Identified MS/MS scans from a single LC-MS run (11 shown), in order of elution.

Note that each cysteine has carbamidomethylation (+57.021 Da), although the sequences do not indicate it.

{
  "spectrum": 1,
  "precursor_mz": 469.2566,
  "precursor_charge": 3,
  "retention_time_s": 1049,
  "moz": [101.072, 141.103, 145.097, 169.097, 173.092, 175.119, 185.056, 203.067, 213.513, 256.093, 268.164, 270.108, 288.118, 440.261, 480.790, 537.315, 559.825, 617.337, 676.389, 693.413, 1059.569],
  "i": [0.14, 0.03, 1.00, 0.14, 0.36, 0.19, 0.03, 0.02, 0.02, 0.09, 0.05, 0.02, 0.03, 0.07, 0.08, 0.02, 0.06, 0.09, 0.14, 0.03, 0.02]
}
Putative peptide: TADSAPAVPRPPAR
ID confidence: good
Calculated monoisotopic mass: 1404.7474 Da | Explained intensity: 89%
Fragment matches:
145.097	a(2)
173.092	b(2)
175.119	y(1)
169.097	int AP
676.389	y(6)-NH3
617.337	y(12)^2
480.790	y(9)^2
440.261	y(4)
559.825	y(11)^2
268.164	int PAV
288.118	b(3)
693.413	y(6)
185.056	int DS-H2O
141.103	int AP-CO
203.067	int DS
270.108	b(3)-H2O

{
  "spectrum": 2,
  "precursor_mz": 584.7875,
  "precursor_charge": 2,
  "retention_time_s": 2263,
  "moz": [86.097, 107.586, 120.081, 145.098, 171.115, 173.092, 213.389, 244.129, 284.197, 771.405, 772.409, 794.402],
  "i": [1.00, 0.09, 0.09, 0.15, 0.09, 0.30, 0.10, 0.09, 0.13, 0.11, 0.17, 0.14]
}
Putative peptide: TAAMVEVYER
ID confidence: good
Calculated monoisotopic mass: 1167.5594 Da | Explained intensity: 28%
Fragment matches:
173.092	b(2)
145.098	a(2)
794.402	y(6)
244.129	b(3)

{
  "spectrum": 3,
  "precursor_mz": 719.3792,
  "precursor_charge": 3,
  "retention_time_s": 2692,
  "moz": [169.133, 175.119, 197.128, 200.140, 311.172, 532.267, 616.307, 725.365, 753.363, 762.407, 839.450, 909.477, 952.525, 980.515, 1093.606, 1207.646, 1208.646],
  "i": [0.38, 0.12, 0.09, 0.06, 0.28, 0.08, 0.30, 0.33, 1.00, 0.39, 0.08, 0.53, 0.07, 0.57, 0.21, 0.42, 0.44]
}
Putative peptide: DRVTSGHPVNLAFGTNTTLR
ID confidence: good
Calculated monoisotopic mass: 2155.1134 Da | Explained intensity: 96%
Fragment matches:
753.363	b(7)
980.515	y(9)
909.477	y(8)
1208.646	y(11) M+1
1207.646	y(11)
762.407	y(7)
169.133	int PV-CO
725.365	a(7)
616.307	b(6)
311.172	int PVN
1093.606	y(10)
175.119	y(1)
197.128	int PV
532.267	b(10)^2

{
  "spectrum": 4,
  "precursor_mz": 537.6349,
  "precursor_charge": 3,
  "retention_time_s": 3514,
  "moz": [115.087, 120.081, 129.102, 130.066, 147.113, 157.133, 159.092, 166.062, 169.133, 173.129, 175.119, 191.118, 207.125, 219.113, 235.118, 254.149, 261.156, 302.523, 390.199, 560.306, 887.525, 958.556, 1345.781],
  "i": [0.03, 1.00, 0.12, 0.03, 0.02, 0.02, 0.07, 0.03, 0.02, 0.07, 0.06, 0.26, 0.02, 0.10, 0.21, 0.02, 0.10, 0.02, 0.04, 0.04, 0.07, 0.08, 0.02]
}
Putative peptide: FASIPHATLIAVEGGK
ID confidence: good
Calculated monoisotopic mass: 1609.8828 Da | Explained intensity: 83%
Fragment matches:
120.081	immonium F
191.118	a(2)
235.118	int PH
129.102	y(1)-H2O
219.113	b(2)
261.156	y(3)
958.556	y(10)
887.525	y(9)
390.199	y(4)
560.306	y(6)
207.125	int PH-CO
147.113	y(1)

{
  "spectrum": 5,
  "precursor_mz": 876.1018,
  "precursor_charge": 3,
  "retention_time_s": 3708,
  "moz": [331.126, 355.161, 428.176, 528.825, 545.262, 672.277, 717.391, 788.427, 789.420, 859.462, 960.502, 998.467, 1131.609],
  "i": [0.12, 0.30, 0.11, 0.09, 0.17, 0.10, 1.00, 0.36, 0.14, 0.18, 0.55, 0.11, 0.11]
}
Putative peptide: SNELTPEQVPGSADAAVTAAPSTGSIR
ID confidence: good
Calculated monoisotopic mass: 2625.2882 Da | Explained intensity: 87%
Fragment matches:
717.391	y(7)
960.502	y(10)
788.427	y(8)
355.161	int PEQ
859.462	y(9)
545.262	b(5)
331.126	b(3)
998.467	b(9)
428.176	int PGSAD

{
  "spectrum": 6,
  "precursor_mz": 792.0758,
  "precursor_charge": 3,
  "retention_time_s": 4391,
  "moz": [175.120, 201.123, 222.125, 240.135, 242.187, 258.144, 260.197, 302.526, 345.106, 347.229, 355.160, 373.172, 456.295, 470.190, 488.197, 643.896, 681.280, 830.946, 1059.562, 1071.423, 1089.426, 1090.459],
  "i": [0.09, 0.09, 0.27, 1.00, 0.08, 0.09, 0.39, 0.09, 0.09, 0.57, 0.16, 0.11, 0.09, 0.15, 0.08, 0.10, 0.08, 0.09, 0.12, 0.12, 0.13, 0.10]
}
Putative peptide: EKDDNLSGDDVREGLTAVISIK
ID confidence: good
Calculated monoisotopic mass: 2373.2023 Da | Explained intensity: 75%
Fragment matches:
240.135	b(2)-H2O
347.229	y(3)
260.197	y(2)
355.160	b(3)-H2O
470.190	b(4)-H2O
1089.426	b(10)
1071.423	b(10)-H2O
373.172	b(3)
201.123	int LS
258.144	b(2)
345.106	int DDN
488.197	b(4)
242.187	y(2)-H2O

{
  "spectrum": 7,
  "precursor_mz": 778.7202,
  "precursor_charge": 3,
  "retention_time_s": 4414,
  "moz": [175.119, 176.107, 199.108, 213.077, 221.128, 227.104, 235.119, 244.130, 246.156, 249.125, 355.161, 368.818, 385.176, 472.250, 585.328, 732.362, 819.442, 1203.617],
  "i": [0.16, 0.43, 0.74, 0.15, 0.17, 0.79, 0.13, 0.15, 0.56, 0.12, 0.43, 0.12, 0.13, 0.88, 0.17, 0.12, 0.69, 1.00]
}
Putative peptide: FTPEQGWATLPTGEPHLPEAR
ID confidence: good
Calculated monoisotopic mass: 2333.1440 Da | Explained intensity: 84%
Fragment matches:
1203.617	y(11)
472.250	y(4)
227.104	int PE
199.108	int TP
819.442	y(7)
246.156	y(2)
355.161	int PEQ
221.128	a(2)
585.328	y(5)
175.119	y(1)
235.119	int PH
249.125	b(2)

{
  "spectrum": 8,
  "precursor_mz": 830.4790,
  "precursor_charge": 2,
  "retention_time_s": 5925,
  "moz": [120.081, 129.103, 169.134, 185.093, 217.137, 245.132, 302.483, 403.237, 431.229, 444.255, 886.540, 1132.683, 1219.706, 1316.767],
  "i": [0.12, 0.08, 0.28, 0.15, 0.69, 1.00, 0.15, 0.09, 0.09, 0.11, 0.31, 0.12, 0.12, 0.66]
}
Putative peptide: IMVPSFVNQGIITLK
ID confidence: good
Calculated monoisotopic mass: 1658.9429 Da | Explained intensity: 84%
Fragment matches:
245.132	b(2)
217.137	a(2)
1316.767	y(12)
886.540	y(8)
185.093	int PS
1132.683	y(10)
120.081	immonium F
1219.706	y(11)
431.229	int VPSF
129.103	y(1)-H2O

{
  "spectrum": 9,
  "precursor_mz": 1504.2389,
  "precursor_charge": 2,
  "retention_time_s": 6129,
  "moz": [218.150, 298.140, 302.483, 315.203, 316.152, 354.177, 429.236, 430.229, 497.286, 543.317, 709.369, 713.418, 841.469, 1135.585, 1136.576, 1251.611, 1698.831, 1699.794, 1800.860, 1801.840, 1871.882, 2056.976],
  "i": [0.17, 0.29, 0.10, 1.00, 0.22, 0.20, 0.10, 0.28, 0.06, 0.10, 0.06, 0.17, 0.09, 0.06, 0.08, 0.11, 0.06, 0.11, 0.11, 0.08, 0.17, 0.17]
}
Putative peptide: VSELPAGQGLNAATGEYVDM[+15.9949]FGAGIIDPAK
ID confidence: good
Calculated monoisotopic mass: 3006.4645 Da | Explained intensity: 72%
Fragment matches:
315.203	y(3)
298.140	b(3)-H2O
430.229	y(4)
316.152	b(3)
354.177	int PAGQ
713.418	y(7)
218.150	y(2)
429.236	b(4)
543.317	y(5)
841.469	y(9)
1698.831	y(16)
1135.585	y(11)

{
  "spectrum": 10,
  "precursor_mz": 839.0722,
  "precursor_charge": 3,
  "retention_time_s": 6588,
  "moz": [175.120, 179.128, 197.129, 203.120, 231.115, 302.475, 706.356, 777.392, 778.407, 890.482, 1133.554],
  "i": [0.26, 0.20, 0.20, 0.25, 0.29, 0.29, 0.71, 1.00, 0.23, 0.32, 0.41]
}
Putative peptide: MVYAQEAQGFGSIGGEIAATVMER
ID confidence: good
Calculated monoisotopic mass: 2514.1883 Da | Explained intensity: 78%
Fragment matches:
777.392	y(7)
706.356	y(6)
1133.554	y(11)
890.482	y(8)
231.115	b(2)
175.120	y(1)
203.120	a(2)

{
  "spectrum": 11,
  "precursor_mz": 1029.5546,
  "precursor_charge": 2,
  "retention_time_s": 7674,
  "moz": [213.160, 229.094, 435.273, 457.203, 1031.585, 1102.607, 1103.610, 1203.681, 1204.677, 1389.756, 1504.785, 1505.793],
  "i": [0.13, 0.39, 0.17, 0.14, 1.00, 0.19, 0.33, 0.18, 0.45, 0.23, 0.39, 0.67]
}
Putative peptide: IVNNLDWTAPLSAIDFLR
ID confidence: good
Calculated monoisotopic mass: 2057.0946 Da | Explained intensity: 77%
Fragment matches:
1031.585	y(9)
1505.793	y(13) M+1
229.094	int NN
1504.785	y(13)
1389.756	y(12)
1203.681	y(11)
435.273	y(3)
457.203	int NNLD
213.160	b(2)

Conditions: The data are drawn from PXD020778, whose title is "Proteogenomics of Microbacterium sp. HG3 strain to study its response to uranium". The sample under study is from Microbacterium sp. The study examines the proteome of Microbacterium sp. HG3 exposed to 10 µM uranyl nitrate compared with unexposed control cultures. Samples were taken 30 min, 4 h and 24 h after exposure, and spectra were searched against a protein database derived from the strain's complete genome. Experimental condition: strain: HG3. Enzyme: trypsin. For these measurements the instrument was Q Exactive HF.